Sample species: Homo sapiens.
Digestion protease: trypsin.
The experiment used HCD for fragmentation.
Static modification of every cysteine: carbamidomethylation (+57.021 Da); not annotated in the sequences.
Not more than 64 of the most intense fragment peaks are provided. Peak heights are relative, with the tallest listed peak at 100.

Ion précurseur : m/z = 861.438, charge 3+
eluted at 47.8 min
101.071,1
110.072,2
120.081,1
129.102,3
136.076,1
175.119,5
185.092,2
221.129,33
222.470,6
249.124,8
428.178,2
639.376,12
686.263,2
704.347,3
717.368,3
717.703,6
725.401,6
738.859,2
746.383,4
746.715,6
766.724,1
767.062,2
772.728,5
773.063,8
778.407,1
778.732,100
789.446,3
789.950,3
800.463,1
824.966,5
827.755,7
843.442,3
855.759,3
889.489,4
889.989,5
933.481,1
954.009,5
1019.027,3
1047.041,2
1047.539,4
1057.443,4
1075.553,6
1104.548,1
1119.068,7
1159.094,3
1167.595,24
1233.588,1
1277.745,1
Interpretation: TFPSGGEEEAKGDAHLRPTSLVQR (0.99)
Modifications: none
Chemical formula: C110H176N34O38
Calculated monoisotopic mass: 2581.2885 Da
Bonds covered: 13 of 23
Taxon: Homo sapiens
Precursor neutral mass: 2581.292 Da
Stretches of unproven order: G6-E7, G12-D13, A14-R17, P18-Q23
Fragment annotation:
  101.07 immonium Q
  110.07 immonium H
  120.08 immonium F
  175.12 y1
  185.09 int(PS)
  221.13 a2
  249.12 b2
  428.18 int(PSGGE)
  639.38 y11^2
  725.40 y13^2
  746.38 y21^3
  746.72 y21^3 13C
  778.73 y22^3
  789.45 y14^2
  789.95 y14^2 13C
  800.46 y7
  824.97 y15^2
  827.76 y23^3
  855.76 precursor-NH3^3
  889.49 y16^2
  889.99 y16^2 13C
  954.01 y17^2
  1047.04 y19^2
  1047.54 y19^2 13C
  1075.55 y20^2
  1119.07 y21^2
  1167.60 y22^2
  1277.75 y11